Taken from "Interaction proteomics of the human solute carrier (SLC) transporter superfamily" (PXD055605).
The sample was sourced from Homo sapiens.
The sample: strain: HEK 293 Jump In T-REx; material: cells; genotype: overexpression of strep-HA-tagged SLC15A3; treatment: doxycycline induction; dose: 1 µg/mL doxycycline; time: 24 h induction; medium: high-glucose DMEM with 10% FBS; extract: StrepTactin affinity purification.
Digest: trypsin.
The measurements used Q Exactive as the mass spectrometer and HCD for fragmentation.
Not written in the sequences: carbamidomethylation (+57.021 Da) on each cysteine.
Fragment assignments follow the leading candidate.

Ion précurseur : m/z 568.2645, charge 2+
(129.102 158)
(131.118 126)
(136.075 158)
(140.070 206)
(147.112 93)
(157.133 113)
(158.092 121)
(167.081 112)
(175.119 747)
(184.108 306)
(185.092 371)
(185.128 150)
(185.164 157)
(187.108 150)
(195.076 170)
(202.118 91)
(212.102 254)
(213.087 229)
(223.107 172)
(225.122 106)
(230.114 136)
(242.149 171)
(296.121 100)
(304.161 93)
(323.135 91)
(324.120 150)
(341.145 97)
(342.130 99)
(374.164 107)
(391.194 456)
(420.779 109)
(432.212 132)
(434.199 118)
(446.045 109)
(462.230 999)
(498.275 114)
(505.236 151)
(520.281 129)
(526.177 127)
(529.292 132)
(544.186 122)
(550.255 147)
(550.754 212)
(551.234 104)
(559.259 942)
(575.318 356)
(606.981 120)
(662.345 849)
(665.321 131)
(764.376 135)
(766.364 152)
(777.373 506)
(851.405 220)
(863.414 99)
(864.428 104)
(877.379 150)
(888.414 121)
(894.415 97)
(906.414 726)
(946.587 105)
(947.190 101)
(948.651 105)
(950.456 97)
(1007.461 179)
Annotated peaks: {"157.133": "int LA-CO", "158.092": "y1-NH3", "175.119": "y1", "185.128": "int LA", "202.118": "a2", "212.102": "b2-H2O", "213.087": "b2-NH3", "230.114": "b2", "304.161": "y2", "341.145": "b3-H2O", "342.130": "b3-NH3", "374.164": "y3-NH3", "391.194": "y3", "462.230": "y4", "544.186": "b5-NH3", "559.259": "precursor-H2O²⁺", "575.318": "y5", "662.345": "y6", "777.373": "y7", "888.414": "y8-H2O", "906.414": "y8", "1007.461": "y9"}
What it could be: {"QTEDSLASER": "99%"}
Elemental formula: C44H74N14O21
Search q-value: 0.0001
Order not shown by the fragments: none